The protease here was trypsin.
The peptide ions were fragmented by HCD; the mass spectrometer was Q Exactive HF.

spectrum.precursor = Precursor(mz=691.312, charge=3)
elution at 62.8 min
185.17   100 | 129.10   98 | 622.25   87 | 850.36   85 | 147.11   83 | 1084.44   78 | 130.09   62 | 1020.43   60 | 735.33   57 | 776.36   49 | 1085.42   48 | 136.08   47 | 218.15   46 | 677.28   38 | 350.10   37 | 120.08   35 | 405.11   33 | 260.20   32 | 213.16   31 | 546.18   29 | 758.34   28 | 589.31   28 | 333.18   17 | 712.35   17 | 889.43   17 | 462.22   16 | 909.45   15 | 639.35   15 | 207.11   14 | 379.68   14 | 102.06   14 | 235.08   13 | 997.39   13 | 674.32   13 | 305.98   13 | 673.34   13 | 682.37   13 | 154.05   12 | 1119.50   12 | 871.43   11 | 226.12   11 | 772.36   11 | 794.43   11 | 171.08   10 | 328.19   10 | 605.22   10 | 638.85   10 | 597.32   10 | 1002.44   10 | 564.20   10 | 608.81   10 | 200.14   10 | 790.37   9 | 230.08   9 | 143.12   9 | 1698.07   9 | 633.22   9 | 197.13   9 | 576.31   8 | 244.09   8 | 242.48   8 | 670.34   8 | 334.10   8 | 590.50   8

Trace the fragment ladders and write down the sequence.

The precursor is at m/z 691.312, its charge is 3+, and its neutral mass is 2070.914 Da.

y series (read from the C-terminus; start 19.018, water plus a proton):
y1 147.11: +128.09 = K
y2 218.15: +71.04 = A
y3 333.18: +115.03 = D
y4 462.22: +129.04 = E
y5 622.25: +160.03 = C(+57.02)
y6 735.33: +113.08 = L/I
y7 850.36: +115.03 = D
y8 997.39: +147.03 = M(+15.99)
y9 1084.44: +87.05 = S
The whole peptide (MH+) lies 987.48 above the last y ion, matching an open gap

b ladder, read from the N-terminal end, beginning with a proton (1.007):
b2 213.16: +212.15 = a gap, perhaps L/I + V
b3 328.19: +115.03 = D
b? 776.36: +448.17 = an open gap
b? 889.43: +113.07 = L/I

From b 889.43, y 1084.44 and the neutral mass: 99.06 = V

Together the steps give {212.15}D{448.17}LVSM[Oxidation]DLC[Carbamidomethyl]EDAK, with each open stretch written as its mass. L is written for L/I.

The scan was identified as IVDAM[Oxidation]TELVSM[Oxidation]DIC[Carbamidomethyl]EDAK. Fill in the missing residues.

212.15 = IV (calculated 212.152)
448.17 = AM[Oxidation]TE (calculated 448.163)
Whole peptide: calculated 2070.916 Da, measured 2070.914.

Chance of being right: 0.99
Ions assigned: a(2) (185.17); y(1)-18 (129.10); y(5) (622.25); y(7) (850.36); y(1) (147.11); y(9) (1084.44); y(1)-17 (130.09); y(9)-64 (1020.43); y(6) (735.33); b(7) (776.36); y(2) (218.15); int. SM[Oxidation]D (350.10); int. C[Carbamidomethyl]ED (405.11); b(2) (213.16); b(7)-18 (758.34); y(3) (333.18); b(7)-64 (712.35); b(8) (889.43); y(4) (462.22); imm E (102.06); int. SM[Oxidation] (235.08); y(8) (997.39); y(10)-64 (1119.50); b(8)-18 (871.43); b(3) (328.19); y(5)-17 (605.22); y(2)-18 (200.14); int. DAM[Oxidation] (334.10)